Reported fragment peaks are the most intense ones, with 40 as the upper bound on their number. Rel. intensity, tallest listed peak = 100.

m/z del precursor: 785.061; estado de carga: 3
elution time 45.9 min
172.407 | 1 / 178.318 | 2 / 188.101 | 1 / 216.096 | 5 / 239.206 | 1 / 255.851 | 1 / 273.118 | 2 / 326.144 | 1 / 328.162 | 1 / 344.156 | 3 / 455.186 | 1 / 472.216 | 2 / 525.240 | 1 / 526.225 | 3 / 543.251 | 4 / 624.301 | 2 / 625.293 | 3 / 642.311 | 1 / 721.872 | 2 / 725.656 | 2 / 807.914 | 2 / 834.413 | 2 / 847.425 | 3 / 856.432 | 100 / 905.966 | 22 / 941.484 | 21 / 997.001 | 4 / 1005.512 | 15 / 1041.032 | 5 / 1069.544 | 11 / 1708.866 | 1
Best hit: NTGAQAVPTAPESVALREEQER
How sure: 90%
Modifications: none | Chemical formula: C97H161N31O37 | Calculated monoisotopic mass: 2352.1670 Da | Explained intensity: 92% | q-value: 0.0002 | Protein's organism: Rhodotorula toruloides | Measured neutral mass: 2352.161 Da | Order not shown by the fragments: N1-T2, P8-R22
Peak assignments: y15++ = 856.432; y16++ = 905.966; y17++ = 941.484; y18++ = 1005.512; y19++ = 1041.032; y20++ = 1069.544; b2 = 216.096; b3 = 273.118; b4 = 344.156; b5 = 472.216; b6 = 543.251; y15-H2O++ = 847.425; y18-NH3++ = 997.001; b4-H2O = 326.144; b5-NH3 = 455.186; b6-H2O = 525.240; b6-NH3 = 526.225; b7-NH3 = 625.293; a2 = 188.101; internal GAQA = 328.162

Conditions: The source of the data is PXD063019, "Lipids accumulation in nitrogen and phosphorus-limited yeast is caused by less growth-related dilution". Organisms in this study: Yarrowia lipolytica and Rhodotorula toruloides. Digest: trypsin. Acquired with HCD fragmentation.